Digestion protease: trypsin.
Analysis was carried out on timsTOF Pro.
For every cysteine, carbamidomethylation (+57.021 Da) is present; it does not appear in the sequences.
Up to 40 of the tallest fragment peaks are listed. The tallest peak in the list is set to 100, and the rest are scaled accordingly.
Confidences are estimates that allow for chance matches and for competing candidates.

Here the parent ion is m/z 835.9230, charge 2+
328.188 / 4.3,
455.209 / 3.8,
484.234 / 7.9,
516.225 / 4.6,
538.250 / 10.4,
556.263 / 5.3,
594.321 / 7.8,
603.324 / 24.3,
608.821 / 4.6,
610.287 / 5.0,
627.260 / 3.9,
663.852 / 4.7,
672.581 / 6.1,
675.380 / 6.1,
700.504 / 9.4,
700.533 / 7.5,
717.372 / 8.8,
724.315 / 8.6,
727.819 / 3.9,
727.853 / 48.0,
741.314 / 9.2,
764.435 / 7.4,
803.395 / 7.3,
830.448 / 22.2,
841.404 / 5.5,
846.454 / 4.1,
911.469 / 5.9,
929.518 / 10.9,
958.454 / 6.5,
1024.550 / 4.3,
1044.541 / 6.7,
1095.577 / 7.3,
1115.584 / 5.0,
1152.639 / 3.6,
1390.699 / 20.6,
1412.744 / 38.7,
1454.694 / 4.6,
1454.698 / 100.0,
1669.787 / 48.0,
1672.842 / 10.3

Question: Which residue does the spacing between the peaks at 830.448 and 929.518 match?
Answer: Measured gap 99.070 versus residue mass 99.068: a match to valine (V).

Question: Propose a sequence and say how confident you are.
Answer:
  EEPVTADVINPM[Oxidation]ALR, probability 99%

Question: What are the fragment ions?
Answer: b4 (455.209), internal-PVTAD (484.234), b5-H2O (538.250), b5 (556.263), y5 (603.324), y11++ (608.821), y6 (717.372), b7-H2O (724.315), y7 (830.448), b8 (841.404), y8 (929.518), y9 (1044.541), y10 (1115.584), y13 (1412.744)

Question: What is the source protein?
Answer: Spliceosome associated factor 1, recruiter of U4/U6.U5 tri-snRNP (SART1, F1MZ21), residues 148 to 162.